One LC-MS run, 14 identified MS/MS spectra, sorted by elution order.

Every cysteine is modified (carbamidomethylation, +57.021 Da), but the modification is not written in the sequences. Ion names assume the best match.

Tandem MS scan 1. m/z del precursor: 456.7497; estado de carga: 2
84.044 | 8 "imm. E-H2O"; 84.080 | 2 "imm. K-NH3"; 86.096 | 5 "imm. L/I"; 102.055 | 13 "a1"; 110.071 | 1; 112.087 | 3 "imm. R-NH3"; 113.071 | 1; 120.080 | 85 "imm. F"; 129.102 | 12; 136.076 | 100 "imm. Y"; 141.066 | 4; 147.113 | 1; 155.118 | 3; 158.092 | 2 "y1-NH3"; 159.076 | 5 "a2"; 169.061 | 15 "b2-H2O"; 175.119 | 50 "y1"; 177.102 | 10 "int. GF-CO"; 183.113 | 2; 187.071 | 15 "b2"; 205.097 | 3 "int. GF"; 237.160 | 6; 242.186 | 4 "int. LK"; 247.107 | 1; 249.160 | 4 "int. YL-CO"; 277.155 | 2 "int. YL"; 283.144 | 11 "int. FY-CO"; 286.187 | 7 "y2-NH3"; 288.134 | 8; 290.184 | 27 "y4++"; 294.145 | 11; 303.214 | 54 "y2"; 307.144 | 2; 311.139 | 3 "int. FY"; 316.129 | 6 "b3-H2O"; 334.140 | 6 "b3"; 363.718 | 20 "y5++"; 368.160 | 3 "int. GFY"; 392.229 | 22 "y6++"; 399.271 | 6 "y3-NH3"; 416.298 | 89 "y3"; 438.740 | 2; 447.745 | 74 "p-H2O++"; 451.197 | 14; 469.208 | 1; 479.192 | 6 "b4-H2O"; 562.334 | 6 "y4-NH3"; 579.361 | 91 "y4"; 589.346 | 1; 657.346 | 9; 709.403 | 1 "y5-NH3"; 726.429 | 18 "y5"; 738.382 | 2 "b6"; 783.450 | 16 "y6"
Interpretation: EGFYLKR (0.99)
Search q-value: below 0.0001
Residues the ladder does not order: none

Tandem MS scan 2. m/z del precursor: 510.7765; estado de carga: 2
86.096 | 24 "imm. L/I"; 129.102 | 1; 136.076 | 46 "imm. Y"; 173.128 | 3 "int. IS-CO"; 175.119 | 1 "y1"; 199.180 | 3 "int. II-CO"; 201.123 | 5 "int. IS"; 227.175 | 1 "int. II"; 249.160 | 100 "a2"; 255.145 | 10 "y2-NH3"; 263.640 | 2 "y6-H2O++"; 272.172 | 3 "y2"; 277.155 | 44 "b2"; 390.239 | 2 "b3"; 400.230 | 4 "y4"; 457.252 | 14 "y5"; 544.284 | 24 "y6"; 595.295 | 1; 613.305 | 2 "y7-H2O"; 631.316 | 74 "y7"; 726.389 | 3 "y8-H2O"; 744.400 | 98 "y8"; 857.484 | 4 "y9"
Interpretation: YIISSGGAPR (0.99)
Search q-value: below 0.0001
Residues the ladder does not order: G7-A8

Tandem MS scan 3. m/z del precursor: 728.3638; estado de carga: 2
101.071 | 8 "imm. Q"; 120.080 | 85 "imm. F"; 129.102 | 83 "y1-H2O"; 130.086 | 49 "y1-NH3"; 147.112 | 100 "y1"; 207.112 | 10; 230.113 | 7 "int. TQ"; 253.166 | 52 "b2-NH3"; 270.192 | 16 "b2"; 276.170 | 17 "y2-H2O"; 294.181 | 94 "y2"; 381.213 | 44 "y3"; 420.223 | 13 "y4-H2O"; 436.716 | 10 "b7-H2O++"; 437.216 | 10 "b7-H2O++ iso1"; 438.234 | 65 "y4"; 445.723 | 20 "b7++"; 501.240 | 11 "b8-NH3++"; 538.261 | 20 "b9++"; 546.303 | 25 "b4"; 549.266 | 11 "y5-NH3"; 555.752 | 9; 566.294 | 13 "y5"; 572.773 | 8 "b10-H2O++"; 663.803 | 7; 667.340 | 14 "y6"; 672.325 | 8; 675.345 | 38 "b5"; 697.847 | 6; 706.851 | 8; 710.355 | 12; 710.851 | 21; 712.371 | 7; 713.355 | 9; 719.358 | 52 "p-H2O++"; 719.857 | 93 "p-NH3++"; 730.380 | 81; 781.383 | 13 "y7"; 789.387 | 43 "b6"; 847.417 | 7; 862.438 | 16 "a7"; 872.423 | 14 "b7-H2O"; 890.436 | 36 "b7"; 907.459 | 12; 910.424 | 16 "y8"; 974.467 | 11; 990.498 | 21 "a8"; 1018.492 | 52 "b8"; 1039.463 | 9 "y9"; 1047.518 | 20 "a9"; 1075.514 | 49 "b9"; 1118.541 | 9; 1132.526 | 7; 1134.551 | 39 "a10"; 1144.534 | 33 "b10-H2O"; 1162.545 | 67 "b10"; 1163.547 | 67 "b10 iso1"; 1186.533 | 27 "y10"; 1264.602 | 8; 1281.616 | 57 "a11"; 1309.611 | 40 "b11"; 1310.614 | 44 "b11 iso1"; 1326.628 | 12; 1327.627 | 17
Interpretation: LRFEENTQGSFK (0.99)
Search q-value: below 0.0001
Residues the ladder does not order: L1-R2

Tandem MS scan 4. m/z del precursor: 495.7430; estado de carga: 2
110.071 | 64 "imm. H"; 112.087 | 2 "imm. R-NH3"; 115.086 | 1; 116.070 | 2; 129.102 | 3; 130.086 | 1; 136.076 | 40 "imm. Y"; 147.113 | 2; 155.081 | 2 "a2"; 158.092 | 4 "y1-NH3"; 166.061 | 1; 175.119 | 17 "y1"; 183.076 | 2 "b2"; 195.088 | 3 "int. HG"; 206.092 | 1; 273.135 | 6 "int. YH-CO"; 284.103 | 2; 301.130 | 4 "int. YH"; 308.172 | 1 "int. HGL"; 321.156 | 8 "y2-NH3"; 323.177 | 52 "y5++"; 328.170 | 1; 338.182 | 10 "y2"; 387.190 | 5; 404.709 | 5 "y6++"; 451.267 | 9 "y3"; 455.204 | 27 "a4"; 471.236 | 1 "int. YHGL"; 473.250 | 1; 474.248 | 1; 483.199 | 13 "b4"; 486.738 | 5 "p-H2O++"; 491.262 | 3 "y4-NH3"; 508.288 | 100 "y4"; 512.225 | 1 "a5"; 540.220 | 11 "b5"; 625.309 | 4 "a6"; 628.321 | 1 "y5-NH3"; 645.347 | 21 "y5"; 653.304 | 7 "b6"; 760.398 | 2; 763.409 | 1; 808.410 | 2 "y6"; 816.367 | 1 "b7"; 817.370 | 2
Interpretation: [Gln->pyro-Glu]-QAYHGLYR (0.99)
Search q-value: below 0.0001
Residues the ladder does not order: Q1-A2

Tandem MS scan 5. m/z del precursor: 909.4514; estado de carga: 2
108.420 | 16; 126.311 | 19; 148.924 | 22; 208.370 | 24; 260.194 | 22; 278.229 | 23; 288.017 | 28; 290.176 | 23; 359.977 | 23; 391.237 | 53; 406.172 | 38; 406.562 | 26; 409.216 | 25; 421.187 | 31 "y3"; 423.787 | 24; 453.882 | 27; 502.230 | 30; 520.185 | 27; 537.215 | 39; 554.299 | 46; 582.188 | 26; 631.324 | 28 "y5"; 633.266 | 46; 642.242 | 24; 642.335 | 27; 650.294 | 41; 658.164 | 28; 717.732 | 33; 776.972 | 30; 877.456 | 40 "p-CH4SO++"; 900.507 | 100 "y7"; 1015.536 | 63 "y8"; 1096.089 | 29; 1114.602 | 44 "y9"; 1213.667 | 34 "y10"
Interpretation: TNQNM[Oxidation]VVDLRPICNK (0.90)
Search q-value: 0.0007
Residues the ladder does not order: T1-M5, L9-R10, P11-I12, C13-K15

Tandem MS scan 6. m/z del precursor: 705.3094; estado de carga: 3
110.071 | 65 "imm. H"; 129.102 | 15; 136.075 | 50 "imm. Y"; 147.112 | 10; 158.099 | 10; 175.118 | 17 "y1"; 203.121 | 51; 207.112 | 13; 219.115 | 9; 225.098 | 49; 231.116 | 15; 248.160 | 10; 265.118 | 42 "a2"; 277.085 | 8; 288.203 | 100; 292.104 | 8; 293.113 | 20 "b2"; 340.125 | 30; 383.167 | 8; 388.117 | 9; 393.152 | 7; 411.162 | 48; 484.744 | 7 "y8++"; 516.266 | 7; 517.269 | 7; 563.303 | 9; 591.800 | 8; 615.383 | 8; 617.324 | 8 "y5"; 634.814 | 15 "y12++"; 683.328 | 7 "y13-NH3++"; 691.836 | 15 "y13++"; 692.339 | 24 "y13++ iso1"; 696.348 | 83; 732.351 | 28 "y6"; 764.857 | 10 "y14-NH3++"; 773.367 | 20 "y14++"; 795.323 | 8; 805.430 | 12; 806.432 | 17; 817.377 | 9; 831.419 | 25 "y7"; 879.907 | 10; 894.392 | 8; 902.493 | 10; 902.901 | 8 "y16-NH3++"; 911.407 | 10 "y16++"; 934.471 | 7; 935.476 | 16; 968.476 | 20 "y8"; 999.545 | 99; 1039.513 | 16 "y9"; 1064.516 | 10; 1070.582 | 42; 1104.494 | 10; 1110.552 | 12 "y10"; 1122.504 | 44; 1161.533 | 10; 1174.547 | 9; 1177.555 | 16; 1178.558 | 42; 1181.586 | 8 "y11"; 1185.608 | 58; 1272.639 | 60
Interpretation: YEEM[Oxidation]YNSAAAHVDEIAER (0.99)
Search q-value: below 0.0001
Residues the ladder does not order: Y1-E2, E3-M4, E14-E17
Another precursor seems to contribute: HSDAPSAEVIDLR, charge 2, m/z 705.35; its peaks: b2 225.098, y2 288.203, b3 340.125, b4 411.162, y5 615.383, b8 795.323, b9 894.392, y8 902.493, y9 999.545, y10 1070.582, b11 1122.504, y11 1185.608, y12 1272.639

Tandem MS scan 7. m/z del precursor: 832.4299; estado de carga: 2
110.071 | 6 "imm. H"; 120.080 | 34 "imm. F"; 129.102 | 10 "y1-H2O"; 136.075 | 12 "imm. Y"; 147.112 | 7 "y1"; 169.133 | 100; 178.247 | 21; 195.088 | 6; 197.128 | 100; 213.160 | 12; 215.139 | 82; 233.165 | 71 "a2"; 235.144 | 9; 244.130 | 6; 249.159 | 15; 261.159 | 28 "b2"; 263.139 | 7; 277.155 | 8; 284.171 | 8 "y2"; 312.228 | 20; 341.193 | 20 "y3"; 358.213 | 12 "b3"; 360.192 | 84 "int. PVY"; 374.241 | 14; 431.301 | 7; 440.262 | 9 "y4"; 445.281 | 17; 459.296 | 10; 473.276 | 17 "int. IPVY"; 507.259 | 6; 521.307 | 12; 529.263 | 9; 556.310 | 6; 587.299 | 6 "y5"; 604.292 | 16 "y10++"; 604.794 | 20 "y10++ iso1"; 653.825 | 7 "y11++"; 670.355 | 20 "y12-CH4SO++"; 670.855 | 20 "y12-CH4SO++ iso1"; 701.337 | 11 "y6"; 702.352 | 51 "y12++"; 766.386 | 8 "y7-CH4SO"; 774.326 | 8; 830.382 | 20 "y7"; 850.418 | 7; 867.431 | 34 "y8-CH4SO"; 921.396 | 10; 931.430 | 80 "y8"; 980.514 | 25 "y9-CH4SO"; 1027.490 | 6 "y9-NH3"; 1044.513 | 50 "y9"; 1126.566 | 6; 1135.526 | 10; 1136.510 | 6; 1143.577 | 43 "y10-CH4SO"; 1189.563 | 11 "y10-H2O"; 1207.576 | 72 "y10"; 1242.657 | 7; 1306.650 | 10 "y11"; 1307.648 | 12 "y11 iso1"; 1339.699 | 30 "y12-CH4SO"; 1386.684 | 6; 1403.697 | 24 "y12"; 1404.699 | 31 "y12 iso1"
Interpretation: FIPVYITENM[Oxidation]VGHK (0.99)
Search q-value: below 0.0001
Residues the ladder does not order: F1-I2

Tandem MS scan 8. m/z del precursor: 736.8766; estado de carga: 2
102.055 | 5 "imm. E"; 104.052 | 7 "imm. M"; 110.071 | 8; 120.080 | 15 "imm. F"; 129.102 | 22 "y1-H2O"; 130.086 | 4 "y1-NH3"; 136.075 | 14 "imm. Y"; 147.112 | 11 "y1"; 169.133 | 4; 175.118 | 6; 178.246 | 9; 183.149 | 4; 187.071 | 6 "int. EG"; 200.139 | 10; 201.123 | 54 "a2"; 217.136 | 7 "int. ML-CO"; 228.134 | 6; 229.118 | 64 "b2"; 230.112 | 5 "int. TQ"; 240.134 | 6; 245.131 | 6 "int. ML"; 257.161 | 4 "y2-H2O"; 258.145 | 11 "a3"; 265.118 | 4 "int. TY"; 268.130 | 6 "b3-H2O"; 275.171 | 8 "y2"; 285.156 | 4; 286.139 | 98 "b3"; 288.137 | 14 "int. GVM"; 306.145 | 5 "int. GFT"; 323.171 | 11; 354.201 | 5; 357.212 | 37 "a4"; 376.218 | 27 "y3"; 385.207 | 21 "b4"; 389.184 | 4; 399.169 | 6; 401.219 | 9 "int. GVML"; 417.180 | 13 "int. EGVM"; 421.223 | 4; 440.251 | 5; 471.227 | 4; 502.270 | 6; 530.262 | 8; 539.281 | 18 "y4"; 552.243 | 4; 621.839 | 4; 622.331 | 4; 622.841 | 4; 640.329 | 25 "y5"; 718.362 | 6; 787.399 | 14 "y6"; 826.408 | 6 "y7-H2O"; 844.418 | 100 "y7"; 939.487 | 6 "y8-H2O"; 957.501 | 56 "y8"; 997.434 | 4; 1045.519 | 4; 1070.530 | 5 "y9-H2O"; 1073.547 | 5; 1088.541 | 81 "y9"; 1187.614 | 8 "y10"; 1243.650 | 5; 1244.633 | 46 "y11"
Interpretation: VEGVMLGFTYTQK (0.99)
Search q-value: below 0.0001
Residues the ladder does not order: V1-E2

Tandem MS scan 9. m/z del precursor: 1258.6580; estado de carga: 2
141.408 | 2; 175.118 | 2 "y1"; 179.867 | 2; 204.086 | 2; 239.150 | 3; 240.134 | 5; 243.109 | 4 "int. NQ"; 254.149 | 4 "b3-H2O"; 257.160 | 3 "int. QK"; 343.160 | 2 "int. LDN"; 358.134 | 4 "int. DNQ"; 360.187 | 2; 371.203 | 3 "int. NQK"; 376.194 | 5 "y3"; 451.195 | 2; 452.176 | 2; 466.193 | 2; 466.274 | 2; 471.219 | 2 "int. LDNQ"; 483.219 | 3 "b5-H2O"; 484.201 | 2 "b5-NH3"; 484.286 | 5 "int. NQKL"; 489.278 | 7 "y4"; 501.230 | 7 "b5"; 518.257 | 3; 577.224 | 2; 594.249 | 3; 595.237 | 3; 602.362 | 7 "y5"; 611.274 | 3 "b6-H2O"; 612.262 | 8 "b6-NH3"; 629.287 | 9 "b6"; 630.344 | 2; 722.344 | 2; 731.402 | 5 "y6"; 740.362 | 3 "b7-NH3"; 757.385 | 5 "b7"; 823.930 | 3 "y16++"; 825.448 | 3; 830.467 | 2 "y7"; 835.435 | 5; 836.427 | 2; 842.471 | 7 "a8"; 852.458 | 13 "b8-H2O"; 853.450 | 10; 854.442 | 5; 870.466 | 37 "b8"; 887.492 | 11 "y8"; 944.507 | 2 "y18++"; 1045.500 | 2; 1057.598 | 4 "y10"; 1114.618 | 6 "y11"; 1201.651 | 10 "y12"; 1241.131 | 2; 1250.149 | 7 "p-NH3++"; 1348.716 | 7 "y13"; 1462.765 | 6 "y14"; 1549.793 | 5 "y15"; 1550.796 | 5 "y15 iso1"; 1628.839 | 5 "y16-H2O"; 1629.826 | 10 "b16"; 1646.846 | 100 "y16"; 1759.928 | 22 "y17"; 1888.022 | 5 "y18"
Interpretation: GTLDNQKLPSNFSGGIGVEILSNR (0.99)
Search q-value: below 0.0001
Residues the ladder does not order: G1-N5, G15-I16, S22-N23

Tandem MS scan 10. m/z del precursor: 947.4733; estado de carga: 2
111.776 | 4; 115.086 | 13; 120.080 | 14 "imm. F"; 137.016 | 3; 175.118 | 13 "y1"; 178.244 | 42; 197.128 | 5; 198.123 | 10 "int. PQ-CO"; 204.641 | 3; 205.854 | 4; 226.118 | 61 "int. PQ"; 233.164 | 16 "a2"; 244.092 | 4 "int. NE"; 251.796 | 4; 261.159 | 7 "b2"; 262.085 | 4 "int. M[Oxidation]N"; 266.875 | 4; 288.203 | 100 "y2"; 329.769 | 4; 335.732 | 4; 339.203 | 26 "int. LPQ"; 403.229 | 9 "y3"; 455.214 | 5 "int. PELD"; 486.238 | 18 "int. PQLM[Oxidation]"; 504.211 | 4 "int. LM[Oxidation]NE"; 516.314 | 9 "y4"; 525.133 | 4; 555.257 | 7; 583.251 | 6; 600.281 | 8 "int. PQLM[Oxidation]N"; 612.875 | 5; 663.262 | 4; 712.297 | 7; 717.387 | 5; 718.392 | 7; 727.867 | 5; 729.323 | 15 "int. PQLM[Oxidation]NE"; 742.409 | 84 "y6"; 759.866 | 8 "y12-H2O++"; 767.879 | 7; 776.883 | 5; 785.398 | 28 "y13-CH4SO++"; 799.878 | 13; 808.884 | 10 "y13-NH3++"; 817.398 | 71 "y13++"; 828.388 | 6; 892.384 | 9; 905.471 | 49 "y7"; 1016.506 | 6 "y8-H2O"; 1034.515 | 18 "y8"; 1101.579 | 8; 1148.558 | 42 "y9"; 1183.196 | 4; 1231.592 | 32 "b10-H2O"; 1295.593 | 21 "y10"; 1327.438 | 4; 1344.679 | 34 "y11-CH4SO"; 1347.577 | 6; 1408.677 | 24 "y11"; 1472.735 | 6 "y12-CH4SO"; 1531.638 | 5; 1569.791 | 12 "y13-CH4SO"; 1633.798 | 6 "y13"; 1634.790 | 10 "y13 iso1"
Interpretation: FLPQLM[Oxidation]NEYPELDIR (0.99)
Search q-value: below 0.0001
Residues the ladder does not order: F1-L2, P3-Q4, P10-E11

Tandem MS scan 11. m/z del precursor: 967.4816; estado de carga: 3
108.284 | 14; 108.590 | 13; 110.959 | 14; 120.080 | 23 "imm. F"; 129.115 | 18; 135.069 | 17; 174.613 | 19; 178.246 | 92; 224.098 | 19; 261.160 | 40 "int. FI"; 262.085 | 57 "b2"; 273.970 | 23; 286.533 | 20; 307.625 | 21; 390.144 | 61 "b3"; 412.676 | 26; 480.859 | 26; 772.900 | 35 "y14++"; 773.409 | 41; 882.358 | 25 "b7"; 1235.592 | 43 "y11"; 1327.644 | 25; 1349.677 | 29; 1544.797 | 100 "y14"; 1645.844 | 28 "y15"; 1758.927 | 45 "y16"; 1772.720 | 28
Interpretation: M[Oxidation]NQYETVFILTPVLSDEQMKEAVAK (0.90)
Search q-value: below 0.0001
Residues the ladder does not order: M1-N2, Y4-V7, F8-I9, P12-L14, S15-K25

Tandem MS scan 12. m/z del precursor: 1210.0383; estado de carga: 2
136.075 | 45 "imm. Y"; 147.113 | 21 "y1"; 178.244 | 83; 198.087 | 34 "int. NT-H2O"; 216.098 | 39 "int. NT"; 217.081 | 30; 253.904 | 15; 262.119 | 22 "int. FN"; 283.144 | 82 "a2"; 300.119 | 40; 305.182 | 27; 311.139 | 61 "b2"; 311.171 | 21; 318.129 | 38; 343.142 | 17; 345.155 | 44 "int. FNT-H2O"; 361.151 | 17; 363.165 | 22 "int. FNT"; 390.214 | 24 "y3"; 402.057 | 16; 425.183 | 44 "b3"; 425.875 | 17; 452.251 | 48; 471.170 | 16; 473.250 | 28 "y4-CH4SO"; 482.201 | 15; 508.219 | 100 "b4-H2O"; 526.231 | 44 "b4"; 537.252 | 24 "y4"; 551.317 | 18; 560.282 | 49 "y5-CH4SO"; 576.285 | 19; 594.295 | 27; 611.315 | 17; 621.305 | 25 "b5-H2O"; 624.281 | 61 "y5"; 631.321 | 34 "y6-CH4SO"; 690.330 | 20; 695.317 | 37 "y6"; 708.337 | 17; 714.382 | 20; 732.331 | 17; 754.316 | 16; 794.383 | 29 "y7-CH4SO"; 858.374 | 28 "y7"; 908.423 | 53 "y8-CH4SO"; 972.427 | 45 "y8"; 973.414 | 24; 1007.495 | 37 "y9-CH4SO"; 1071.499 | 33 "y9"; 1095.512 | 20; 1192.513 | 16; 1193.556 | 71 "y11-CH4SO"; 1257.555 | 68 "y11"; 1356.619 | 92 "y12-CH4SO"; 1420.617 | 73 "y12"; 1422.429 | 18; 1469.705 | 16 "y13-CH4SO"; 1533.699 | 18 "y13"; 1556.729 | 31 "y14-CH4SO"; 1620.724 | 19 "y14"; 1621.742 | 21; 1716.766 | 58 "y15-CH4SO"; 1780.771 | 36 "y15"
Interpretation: YFNTICSIYGEVNYASM[Oxidation]GWK (0.99)
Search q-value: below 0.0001
Residues the ladder does not order: Y1-F2, G10-E11, G18-W19

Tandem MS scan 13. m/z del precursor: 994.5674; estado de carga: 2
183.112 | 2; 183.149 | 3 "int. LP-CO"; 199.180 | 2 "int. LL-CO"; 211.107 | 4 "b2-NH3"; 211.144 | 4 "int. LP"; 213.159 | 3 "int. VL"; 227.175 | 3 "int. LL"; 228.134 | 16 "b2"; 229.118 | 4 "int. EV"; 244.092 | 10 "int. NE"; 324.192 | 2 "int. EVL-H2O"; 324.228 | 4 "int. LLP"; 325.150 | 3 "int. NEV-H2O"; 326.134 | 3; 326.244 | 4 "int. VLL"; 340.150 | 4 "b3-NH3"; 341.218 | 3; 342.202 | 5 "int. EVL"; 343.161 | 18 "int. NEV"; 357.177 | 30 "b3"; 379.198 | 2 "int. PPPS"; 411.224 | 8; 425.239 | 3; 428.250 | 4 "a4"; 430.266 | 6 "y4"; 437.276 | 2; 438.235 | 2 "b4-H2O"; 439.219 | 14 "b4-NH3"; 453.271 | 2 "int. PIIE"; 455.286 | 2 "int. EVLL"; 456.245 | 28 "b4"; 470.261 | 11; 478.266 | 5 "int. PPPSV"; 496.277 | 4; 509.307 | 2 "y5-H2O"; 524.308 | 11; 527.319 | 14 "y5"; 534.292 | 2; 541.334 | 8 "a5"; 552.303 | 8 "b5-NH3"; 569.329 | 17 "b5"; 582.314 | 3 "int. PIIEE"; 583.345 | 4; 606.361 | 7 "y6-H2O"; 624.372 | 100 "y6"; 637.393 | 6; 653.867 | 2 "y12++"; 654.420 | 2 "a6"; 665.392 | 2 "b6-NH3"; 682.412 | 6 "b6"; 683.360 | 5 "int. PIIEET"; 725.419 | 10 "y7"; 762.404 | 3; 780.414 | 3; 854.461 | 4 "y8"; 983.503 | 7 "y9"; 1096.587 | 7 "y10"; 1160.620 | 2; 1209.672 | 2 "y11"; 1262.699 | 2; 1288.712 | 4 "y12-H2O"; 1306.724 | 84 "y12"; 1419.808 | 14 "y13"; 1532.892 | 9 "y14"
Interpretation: LNEVLLPIIEETPPPSVK (0.98)
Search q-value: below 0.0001
Residues the ladder does not order: L1-N2, P15-K18

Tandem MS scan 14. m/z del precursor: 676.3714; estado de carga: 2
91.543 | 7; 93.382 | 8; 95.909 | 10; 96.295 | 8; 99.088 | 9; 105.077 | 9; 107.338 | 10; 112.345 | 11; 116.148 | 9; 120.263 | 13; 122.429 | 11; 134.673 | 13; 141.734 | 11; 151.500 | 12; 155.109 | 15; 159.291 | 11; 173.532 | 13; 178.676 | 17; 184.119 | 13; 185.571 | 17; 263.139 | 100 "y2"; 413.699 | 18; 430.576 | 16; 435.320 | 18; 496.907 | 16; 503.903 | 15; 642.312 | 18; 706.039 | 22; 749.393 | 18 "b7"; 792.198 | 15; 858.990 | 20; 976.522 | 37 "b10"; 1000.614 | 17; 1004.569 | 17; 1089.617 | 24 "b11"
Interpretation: DAQALHLGIGLPF (0.90)
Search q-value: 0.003
Residues the ladder does not order: D1-L7, G8-G10, P12-F13

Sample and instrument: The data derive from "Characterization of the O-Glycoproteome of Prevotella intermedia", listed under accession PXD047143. The sample under study is from Prevotella intermedia ATCC 25611 = DSM 20706. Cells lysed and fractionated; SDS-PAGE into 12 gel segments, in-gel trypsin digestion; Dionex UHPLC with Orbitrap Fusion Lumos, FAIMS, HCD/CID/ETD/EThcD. Digestion was done with trypsin. Measurements were performed with Orbitrap Fusion Lumos as the instrument.